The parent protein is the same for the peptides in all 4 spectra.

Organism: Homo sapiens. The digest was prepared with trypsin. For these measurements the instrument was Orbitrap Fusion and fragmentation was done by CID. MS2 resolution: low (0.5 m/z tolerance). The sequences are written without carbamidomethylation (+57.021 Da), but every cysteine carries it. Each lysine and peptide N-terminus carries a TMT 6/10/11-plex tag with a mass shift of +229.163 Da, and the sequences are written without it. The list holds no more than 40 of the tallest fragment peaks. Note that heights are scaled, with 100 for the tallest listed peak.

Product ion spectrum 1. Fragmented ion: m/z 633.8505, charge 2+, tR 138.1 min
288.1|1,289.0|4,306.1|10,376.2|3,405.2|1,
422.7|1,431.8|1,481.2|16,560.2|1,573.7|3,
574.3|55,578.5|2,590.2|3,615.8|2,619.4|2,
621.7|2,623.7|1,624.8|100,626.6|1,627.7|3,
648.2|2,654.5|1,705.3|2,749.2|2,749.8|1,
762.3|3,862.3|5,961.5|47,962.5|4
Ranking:
1. SPAYTLVWT (99%)
Interpreted peaks: {"y2": 306.1, "y5": 619.4, "b6": 862.3, "b7": 961.5, "precursor-H2O 2+": 624.8, "b7 13C": 962.5}

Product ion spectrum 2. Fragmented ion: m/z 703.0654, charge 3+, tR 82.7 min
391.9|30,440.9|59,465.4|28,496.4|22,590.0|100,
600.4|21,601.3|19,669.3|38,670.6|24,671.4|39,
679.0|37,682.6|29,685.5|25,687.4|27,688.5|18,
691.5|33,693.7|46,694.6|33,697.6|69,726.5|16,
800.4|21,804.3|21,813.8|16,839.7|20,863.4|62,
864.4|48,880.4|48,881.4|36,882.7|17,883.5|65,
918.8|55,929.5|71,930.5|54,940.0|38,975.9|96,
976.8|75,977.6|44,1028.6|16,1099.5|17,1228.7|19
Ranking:
1. ISAVSLEVAQPGPSNRPR (99%)
Interpreted peaks: {"y6": 726.5, "y8": 880.4, "y8 2+": 440.9, "y11 2+": 590.0, "y15 2+": 804.3, "y16 2+": 839.7, "y17 2+": 883.5, "b4": 600.4, "b5": 687.4, "b6": 800.4, "b7": 929.5, "b7 2+": 465.4, "b8": 1028.6, "b9": 1099.5, "b12 2+": 691.5, "b16 2+": 918.8, "b12-H2O 2+": 682.6, "b7 13C": 930.5}

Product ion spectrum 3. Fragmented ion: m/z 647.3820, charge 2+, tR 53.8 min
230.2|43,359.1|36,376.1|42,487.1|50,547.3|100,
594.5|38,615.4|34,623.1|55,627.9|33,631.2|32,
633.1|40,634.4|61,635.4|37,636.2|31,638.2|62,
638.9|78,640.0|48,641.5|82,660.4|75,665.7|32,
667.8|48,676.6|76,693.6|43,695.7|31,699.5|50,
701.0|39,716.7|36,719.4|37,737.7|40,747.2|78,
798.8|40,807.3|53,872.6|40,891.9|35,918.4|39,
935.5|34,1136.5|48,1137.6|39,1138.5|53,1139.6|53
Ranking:
1. EQFLGNK (98%)
Interpreted peaks: {"y1": 376.1, "y3": 547.3, "y4": 660.4, "y5": 807.3, "y6": 935.5, "b1": 359.1, "b2": 487.1, "b4": 747.2, "b6": 918.4, "precursor-H2O 2+": 638.2}

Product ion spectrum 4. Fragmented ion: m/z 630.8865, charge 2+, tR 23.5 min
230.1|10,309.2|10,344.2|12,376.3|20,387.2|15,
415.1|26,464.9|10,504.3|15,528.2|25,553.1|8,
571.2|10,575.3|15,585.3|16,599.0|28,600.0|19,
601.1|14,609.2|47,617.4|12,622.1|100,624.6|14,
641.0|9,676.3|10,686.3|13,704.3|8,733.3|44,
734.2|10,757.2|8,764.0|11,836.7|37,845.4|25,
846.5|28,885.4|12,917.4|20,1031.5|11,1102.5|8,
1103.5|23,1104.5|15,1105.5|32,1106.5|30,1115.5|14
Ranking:
1. NALGTAQK (99%)
Interpreted peaks: {"y1": 376.3, "y2": 504.3, "y3": 575.3, "y4": 676.3, "y5": 733.3, "y6": 846.5, "y7": 917.4, "b1": 344.2, "b2": 415.1, "b3": 528.2, "b4": 585.3, "b5": 686.3, "b7": 885.4, "a2": 387.2, "precursor-H2O 2+": 622.1, "y5 13C": 734.2}

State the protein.
Basement membrane-specific heparan sulfate proteoglycan core protein (HSPG2, P98160).